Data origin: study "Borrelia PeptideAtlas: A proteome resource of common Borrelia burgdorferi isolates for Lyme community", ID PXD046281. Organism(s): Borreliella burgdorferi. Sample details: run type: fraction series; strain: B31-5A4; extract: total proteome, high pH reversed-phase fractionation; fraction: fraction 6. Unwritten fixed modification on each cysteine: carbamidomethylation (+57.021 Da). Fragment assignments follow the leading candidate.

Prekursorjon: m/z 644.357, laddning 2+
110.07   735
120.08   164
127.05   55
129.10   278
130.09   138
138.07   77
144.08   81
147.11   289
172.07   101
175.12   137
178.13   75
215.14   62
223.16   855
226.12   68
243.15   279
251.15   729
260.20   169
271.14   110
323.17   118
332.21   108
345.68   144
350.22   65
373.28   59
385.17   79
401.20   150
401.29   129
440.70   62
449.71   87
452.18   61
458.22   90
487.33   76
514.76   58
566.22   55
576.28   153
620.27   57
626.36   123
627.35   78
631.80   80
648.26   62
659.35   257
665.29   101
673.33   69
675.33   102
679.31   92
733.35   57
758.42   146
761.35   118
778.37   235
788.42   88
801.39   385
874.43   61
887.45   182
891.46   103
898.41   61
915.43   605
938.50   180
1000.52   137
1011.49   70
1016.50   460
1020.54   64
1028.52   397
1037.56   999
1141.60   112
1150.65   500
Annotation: no assignments
Sequence: no reliable match
Precursor neutral mass: 1286.699 Da